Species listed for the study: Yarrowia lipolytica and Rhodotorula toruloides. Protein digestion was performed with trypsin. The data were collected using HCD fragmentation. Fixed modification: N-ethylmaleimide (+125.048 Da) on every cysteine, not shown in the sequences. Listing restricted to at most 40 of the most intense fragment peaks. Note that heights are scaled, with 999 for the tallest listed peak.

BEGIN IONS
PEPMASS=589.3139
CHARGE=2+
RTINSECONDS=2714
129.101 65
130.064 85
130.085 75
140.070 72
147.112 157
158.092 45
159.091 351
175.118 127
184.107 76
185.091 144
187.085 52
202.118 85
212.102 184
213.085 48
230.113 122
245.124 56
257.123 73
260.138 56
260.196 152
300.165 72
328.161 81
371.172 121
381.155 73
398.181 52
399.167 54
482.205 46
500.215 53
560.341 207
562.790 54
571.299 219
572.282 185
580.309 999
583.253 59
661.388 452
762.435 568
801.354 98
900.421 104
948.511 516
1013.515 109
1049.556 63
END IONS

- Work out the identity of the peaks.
  y1-H2O = 129.101, y1-NH3 = 130.085, y1 = 147.112, imm. W = 159.091, a2 = 202.118, b2-H2O = 212.102, b2-NH3 = 213.085, b2 = 230.113, y2 = 260.196, b3-H2O = 398.181, b3-NH3 = 399.167, b4-NH3 = 500.215, y5 = 560.341, precursor-H2O++ = 580.309, y6 = 661.388, y7 = 762.435, b7-H2O = 801.354, b8-H2O = 900.421, y8 = 948.511, b9-H2O = 1013.515, y9 = 1049.556

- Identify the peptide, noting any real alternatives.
  QTWTTSNVLK
Chance of being right: 0.99

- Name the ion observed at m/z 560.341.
  Ion: y5. m/z: 560.341. Corresponds to the last 5 residues (SNVLK), charge 1+.

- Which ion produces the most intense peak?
  m/z 580.309 = precursor-H2O++; the whole peptide after loss of water.